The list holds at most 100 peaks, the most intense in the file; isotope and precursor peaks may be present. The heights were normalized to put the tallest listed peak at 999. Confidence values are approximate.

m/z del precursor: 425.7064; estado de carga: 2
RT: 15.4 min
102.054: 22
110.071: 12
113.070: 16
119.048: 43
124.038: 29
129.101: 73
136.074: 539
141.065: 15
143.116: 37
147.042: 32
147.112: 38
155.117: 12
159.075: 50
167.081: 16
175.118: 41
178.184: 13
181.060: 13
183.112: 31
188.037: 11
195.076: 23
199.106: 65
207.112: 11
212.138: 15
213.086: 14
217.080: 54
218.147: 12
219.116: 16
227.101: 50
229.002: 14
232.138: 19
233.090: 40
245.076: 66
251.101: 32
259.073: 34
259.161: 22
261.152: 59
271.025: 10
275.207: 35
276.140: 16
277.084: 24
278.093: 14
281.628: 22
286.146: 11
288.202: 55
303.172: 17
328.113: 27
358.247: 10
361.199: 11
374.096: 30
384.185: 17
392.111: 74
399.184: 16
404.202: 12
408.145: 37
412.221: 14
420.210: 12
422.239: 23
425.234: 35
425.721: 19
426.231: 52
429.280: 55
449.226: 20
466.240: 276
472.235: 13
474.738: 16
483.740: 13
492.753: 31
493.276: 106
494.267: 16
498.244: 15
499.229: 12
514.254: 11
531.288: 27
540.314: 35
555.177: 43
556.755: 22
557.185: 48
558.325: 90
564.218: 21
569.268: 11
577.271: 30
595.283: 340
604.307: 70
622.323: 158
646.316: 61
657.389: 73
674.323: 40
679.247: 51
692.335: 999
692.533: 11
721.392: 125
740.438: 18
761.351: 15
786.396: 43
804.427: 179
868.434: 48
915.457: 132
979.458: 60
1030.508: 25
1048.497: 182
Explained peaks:
y1 +R 175.118
y2 +Q 303.172
y3 +Y 466.240
y4 +E 595.283
y5 +P 692.335
b2 +AS 159.075
y2-NH3 286.146
y4-H2O 577.271
y5-H2O 674.323
y6-H2O 761.351
b2-H2O 141.065
internal PE-CO 199.106
internal PE 227.101
imm(E) 102.054
imm(Y) 136.074
Match: ASPEYQR
Estimated probability: 0.98
Mods: none | Molecular formula: C36H55N11O13 | Precursor error: +0.2 ppm | Backbone bonds with an ion: 5 of 6 | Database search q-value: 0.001 | Residues whose order the peaks leave open: A1-S2
Looks chimeric with: YDEM[+15.9949]VEAM[+15.9949]KK, 3+, precursor 425.86. Ions: y1 147.112, y2 275.207, y3 422.239, y4 493.276, b4 555.177, y5 622.323, y6 721.392

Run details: The origin of the sample is Drosophila melanogaster. Conditions of this sample: strain: S2 cells; material: nuclear extract; extract: immunoprecipitation eluate. The sample was digested using trypsin. Instrument of acquisition: Orbitrap Fusion Lumos.